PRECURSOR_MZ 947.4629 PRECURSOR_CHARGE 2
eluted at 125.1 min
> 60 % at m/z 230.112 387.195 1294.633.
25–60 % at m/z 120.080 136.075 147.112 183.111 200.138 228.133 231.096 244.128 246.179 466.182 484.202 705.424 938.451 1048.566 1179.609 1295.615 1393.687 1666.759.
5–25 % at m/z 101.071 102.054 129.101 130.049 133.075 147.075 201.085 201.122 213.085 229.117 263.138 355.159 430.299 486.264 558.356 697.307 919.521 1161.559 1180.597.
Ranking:
* QVDGTVDMEDVFQAIVK [0.99]
Modified residues: none; Formula: C82H132N20O29S; Theoretical neutral mass: 1892.9190 Da; Intensity explained: 52%; Bonds covered: 11 of 16; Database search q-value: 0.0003; Protein match: Adenylate kinase (adk, A0ABX6JBR7); Organism: Blautia producta; Precursor neutral mass: 1892.911 Da
Explained peaks: a1 (101.071), imm E (102.054), imm F (120.080), y1-H2O (129.101), y1 (147.112), internal TV-H2O (183.111), a2 (200.138), internal TV (201.122), b2 (228.133), y2 (246.179), y4 (430.299), b5-NH3 (484.202), y5 (558.356), b7-H2O (697.307), y6 (705.424), y8 (919.521), precursor-H2O++ (938.451), y9 (1048.566), y10 (1179.609), y11 (1294.633), y12 (1393.687)

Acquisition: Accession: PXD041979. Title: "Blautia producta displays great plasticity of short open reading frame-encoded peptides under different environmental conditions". The biological source of the sample is Blautia producta ATCC 27340 = DSM 2950. Cells were lysed by freeze-thaw in guanidine buffer. Large proteins were depleted by ACN precipitation with NaCl/TFA (acidic) or TEAB (basic). Samples were trypsin-digested for bottom-up C18 nanoLC-MS/MS (Q Exactive Plus, DDA HCD) or run intact by top-down C4 LC-FAIMS-MS/MS (Orbitrap Fusion Lumos). Sample details: strain: DSM 2950; genome: CP039126; material: cells; time: exponential phase; medium: YCFA; extract: low-molecular-weight fraction, basic depletion (ACN/TEAB). Proteins were digested with trypsin. For these spectra the fragmentation method was HCD.